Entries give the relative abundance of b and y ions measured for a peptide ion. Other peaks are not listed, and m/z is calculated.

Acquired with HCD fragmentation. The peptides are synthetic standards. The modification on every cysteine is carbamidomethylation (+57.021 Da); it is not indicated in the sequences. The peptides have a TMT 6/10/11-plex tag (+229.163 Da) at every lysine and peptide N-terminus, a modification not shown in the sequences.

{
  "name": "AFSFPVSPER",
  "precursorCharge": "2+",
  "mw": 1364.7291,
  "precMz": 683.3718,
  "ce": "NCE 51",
  "mass_to_charge": [175.119, 301.207, 304.162, 401.214, 448.276, 488.246, 535.308, 587.315, 682.376, 684.367, 779.429, 918.468, 1065.536],
  "intensity": [85, 89, 4, 14, 60, 8, 100, 3, 38, 9, 2, 2, 2],
  "ion": ["y1", "b1", "y2", "y3", "b2", "y4", "b3", "y5", "b4", "y6", "b5", "y8", "y9"]
}

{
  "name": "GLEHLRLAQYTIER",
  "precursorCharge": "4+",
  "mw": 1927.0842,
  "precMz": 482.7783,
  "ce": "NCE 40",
  "mass_to_charge": [175.119, 287.192, 304.162, 312.526, 333.692, 350.220, 373.899, 390.234, 400.276, 416.586, 417.246, 468.285, 518.293, 524.827, 529.318, 560.345, 575.322, 624.375, 631.864, 666.377, 681.357, 700.394, 705.906, 779.461, 809.415, 880.452, 935.562, 993.536, 1119.684],
  "intensity": [100, 31, 43, 29, 28, 7, 6, 5, 42, 4, 70, 62, 80, 27, 75, 57, 5, 66, 13, 16, 28, 8, 5, 7, 4, 3, 2, 3, 2],
  "ion": ["y1", "b1", "y2", "b6³⁺", "b4²⁺", "b7³⁺", "b8³⁺", "b5²⁺", "b2", "b9³⁺", "y3", "b6²⁺", "y4", "b7²⁺", "b3", "b8²⁺", "y9²⁺", "b9²⁺", "y10²⁺", "b4", "y5", "y11²⁺", "b10²⁺", "b5", "y6", "y7", "b6", "y8", "b8"]
}

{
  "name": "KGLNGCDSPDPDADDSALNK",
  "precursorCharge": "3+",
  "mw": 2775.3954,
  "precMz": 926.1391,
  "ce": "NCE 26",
  "mass_to_charge": [376.276, 436.292, 490.319, 544.818, 602.331, 603.403, 637.825, 645.847, 674.440, 743.865, 751.887, 761.472, 787.381, 800.414, 857.927, 876.499, 893.446, 950.959, 991.526, 1008.473, 1051.989, 1062.563, 1087.507, 1144.049, 1203.656, 1274.643, 1290.688, 1486.722, 1573.754],
  "intensity": [3, 2, 6, 1, 48, 3, 11, 12, 2, 13, 100, 8, 2, 1, 21, 8, 7, 9, 3, 8, 1, 8, 3, 2, 2, 23, 4, 2, 4],
  "ion": ["y1", "b4²⁺", "y2", "b6²⁺", "b7²⁺", "y3", "y10²⁺", "b8²⁺", "y4", "y12²⁺", "b10²⁺", "y5", "y13²⁺", "b11²⁺", "b12²⁺", "y6", "b13²⁺", "b14²⁺", "y7", "b15²⁺", "b16²⁺", "y8", "b17²⁺", "b18²⁺", "b7", "y10", "b8", "y12", "y13"]
}

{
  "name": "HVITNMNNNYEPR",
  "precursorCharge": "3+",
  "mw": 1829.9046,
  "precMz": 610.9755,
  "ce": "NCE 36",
  "mass_to_charge": [175.119, 233.652, 272.172, 290.194, 340.718, 367.229, 397.740, 401.214, 463.260, 466.298, 564.278, 579.382, 678.321, 680.429, 792.363, 794.472, 906.406, 925.513, 1151.490],
  "intensity": [50, 5, 100, 10, 10, 85, 20, 15, 5, 95, 25, 45, 25, 15, 25, 30, 25, 5, 5],
  "ion": ["y1", "b2²⁺", "y2", "b3²⁺", "b4²⁺", "b1", "b5²⁺", "y3", "b6²⁺", "b2", "y4", "b3", "y5", "b4", "y6", "b5", "y7", "b6", "y9"]
}

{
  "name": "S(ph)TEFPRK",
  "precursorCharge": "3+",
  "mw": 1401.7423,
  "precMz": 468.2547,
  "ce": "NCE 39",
  "mass_to_charge": [315.218, 376.276, 388.753, 397.169, 453.274, 503.798, 627.259],
  "intensity": [22, 96, 100, 7, 14, 14, 20],
  "ion": ["y3²⁺", "y1", "y4²⁺", "b1", "y5²⁺", "y6²⁺", "b3"]
}

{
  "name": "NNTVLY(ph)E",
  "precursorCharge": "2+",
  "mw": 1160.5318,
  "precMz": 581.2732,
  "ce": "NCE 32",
  "mass_to_charge": [148.060, 391.090, 458.256, 504.174, 559.304, 658.372, 771.456, 1014.486],
  "intensity": [22, 31, 6, 33, 44, 100, 98, 10],
  "ion": ["y1", "y2", "b2", "y3", "b3", "b4", "b5", "b6"]
}

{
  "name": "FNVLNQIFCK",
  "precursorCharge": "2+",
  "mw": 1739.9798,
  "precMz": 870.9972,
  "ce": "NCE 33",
  "mass_to_charge": [376.276, 377.239, 491.282, 536.306, 590.350, 683.375, 703.434, 796.459, 817.477, 924.517, 945.536, 1038.560, 1058.620, 1151.644, 1205.688, 1250.713, 1364.756],
  "intensity": [53, 64, 82, 65, 89, 100, 65, 43, 41, 25, 52, 49, 36, 46, 14, 13, 22],
  "ion": ["y1", "b1", "b2", "y2", "b3", "y3", "b4", "y4", "b5", "y5", "b6", "y6", "b7", "y7", "b8", "y8", "y9"]
}

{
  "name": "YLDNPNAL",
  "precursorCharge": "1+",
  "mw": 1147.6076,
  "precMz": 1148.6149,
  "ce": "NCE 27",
  "mass_to_charge": [393.234, 414.235, 506.318, 528.278, 621.345, 735.387, 756.389, 832.440, 946.483, 1017.520],
  "intensity": [19, 7, 22, 3, 100, 89, 2, 9, 19, 33],
  "ion": ["b1", "y4", "b2", "y5", "b3", "b4", "y7", "b5", "b6", "b7"]
}

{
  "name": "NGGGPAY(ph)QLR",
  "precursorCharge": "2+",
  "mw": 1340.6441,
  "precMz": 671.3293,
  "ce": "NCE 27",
  "mass_to_charge": [175.119, 288.203, 344.213, 401.235, 458.256, 515.278, 683.367, 827.381, 884.403, 926.397, 941.424, 998.445, 1054.456, 1167.540],
  "intensity": [100, 16, 61, 31, 39, 41, 42, 24, 20, 26, 16, 34, 22, 46],
  "ion": ["y1", "y2", "b1", "b2", "b3", "b4", "b6", "y6", "y7", "b7", "y8", "y9", "b8", "b9"]
}

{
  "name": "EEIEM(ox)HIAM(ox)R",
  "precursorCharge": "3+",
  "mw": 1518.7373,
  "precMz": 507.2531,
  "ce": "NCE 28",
  "mass_to_charge": [175.119, 322.171, 393.191, 395.689, 488.255, 506.276, 507.742, 516.752, 564.284, 599.802, 601.339, 643.334, 730.382, 877.417, 1014.476],
  "intensity": [22, 39, 93, 32, 37, 67, 83, 13, 23, 25, 46, 32, 100, 41, 11],
  "ion": ["y1", "y5²⁺", "y3", "y6²⁺", "b2", "y4", "b6²⁺", "y8²⁺", "b7²⁺", "b8²⁺", "b3", "y5", "b4", "b5", "b6"]
}

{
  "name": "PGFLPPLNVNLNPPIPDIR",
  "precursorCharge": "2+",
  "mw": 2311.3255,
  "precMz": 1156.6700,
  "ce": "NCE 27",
  "mass_to_charge": [175.119, 288.203, 384.244, 500.283, 531.313, 644.397, 710.420, 741.450, 807.472, 834.975, 921.515, 951.586, 1065.629, 1148.642, 1164.698, 1505.868, 1571.890, 1668.943, 1782.027],
  "intensity": [5, 47, 4, 11, 24, 100, 1, 4, 22, 14, 4, 2, 1, 16, 2, 6, 1, 15, 1],
  "ion": ["y1", "y2", "b2", "y4", "b3", "b4", "y6", "b5", "y7", "y15²⁺", "y8", "b7", "b8", "y10", "b9", "b12", "y14", "y15", "y16"]
}